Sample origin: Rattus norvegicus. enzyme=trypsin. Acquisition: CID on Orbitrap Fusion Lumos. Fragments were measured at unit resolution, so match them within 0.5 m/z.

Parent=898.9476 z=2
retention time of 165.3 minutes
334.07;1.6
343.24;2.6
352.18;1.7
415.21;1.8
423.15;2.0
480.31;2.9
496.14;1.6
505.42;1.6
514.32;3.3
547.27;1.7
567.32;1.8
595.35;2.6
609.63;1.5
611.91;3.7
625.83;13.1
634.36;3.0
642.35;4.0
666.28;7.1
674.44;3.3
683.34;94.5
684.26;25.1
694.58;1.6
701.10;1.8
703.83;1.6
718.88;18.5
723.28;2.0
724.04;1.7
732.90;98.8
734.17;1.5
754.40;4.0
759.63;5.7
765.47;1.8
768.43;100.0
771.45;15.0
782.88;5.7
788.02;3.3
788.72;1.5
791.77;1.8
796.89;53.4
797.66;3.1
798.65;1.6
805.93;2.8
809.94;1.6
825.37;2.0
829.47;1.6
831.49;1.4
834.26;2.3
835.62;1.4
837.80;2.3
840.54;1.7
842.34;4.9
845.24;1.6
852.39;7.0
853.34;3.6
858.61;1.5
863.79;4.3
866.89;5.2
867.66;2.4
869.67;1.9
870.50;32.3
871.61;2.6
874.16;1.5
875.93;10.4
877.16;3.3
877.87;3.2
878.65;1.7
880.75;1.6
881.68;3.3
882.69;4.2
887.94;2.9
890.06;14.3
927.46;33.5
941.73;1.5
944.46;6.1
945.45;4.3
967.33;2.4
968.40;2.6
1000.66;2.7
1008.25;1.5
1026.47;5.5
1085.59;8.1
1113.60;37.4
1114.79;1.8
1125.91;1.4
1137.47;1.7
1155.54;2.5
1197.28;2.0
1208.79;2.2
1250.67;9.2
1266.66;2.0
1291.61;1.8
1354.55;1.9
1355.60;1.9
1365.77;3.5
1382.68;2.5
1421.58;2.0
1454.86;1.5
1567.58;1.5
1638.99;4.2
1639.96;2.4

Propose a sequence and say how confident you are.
{"(tmt)-GQVQEVGWHDVAGW": 0.99}

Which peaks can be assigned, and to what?
y5+ = 547.27, y8+ = 927.46, y9+ = 1026.47, y10+ = 1155.54, y12+ = 1382.68, b3+ = 514.32, b4+ = 642.35, b5+ = 771.45, b6+ = 870.50, b8+ = 1113.60, b9+ = 1250.67, b9++ = 625.83, b10+ = 1365.77, b10++ = 683.34, b11++ = 732.90, b12++ = 768.43, b13++ = 796.89, y6-H2O+ = 666.28, y11-NH3+ = 1266.66, b5-NH3+ = 754.40, a8+ = 1085.59, parent-H2O++ = 890.06, b6+ 13C = 871.61, b8+ 13C = 1114.79

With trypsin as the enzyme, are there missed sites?
Zero missed sites.

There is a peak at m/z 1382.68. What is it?
The ion y12+ gives the peak at m/z 1382.68; it corresponds to the last 12 residues (VQEVGWHDVAGW), charge 1+.

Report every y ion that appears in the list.
y5, y8, y9, y10 and y12.

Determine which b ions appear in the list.
b3, b4, b5, b6, b8, b9, b10, b11, b12 and b13.